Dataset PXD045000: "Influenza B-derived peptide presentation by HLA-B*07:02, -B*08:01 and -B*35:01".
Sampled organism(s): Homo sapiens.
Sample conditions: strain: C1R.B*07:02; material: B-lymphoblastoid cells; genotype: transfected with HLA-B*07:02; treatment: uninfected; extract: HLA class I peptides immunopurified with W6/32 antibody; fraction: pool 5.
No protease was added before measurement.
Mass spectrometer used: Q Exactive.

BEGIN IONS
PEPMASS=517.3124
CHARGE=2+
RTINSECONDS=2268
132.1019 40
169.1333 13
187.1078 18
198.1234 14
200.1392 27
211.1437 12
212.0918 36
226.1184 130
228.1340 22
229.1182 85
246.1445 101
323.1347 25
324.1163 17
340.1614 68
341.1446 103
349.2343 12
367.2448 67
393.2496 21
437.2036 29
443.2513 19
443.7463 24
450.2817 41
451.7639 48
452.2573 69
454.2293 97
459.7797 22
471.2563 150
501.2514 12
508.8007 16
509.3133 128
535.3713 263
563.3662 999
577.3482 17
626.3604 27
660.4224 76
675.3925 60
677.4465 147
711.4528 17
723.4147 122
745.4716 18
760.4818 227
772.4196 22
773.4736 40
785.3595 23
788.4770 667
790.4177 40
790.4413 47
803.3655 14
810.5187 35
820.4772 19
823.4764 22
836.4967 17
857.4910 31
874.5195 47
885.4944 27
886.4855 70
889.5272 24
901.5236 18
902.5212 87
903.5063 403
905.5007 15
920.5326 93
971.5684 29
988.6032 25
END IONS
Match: LPRPVPQNL (confidence 99%)
Elemental formula: C47H80N14O12
Theoretical neutral mass: 1032.6080 Da
Precursor error: +2.2 ppm
Backbone bonds with an ion: 7 of 8
Protein match: E3 ubiquitin-protein ligase RNF216 (RNF216, Q9NWF9)
Position in protein: 784-792
Taxon: Homo sapiens
Order taken from the database: P4-V5
What each peak is: 132.10 [y1]; 198.12 [internal PQ-CO]; 211.14 [b2]; 226.12 [internal PQ]; 228.13 [y2-H2O]; 229.12 [y2-NH3]; 246.14 [y2]; 340.16 [internal PQN]; 349.23 [b3-H2O]; 367.24 [b3]; 443.25 [b8-NH3 2+]; 450.28 [internal PRPV]; 451.76 [b8 2+]; 452.26 [y8-NH3 2+]; 454.23 [y4-NH3]; 471.26 [y4]; 508.80 [p-NH3 2+]; 535.37 [a5]; 563.37 [b5]; 660.42 [b6]; 675.39 [internal PRPVPQ]; 760.48 [a7]; 788.48 [b7]; 823.48 [y7]; 874.52 [a8]; 885.49 [b8-NH3]; 902.52 [b8]; 903.51 [y8-NH3]; 920.53 [y8]